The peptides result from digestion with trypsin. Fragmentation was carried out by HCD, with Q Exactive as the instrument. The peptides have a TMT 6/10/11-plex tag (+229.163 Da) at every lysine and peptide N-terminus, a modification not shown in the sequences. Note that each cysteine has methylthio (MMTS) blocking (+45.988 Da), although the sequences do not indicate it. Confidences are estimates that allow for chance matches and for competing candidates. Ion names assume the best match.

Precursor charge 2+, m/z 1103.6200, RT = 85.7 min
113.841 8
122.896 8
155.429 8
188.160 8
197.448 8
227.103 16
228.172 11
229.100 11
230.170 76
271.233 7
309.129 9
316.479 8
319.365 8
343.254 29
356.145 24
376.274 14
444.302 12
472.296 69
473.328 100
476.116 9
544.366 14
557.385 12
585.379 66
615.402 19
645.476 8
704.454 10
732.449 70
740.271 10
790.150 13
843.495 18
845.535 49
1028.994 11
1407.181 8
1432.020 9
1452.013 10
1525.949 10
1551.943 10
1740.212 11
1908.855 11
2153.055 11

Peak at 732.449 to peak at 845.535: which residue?
The separation is 113.086, consistent with leucine or isoleucine (L/I) at residue mass 113.084.

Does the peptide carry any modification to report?
Negative.

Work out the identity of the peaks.
376.274 y1 +K, 473.328 y2 +P, 544.366 y3 +A, 615.402 y4 +A, 843.495 y6 +PM, 343.254 b1 +L, 472.296 b2 +E, 585.379 b3 +L, 732.449 b4 +F, 845.535 b5 +L, 444.302 a2, 557.385 a3, 704.454 a4, 227.103 internal PE, 229.100 internal PM, 356.145 internal PEE, 230.170 tag ion

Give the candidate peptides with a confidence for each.
LELFLPEEYPMAAPK
ID confidence: very strong

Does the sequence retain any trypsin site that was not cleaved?
No missed sites.

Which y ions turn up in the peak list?
y1, y2, y3, y4 and y6.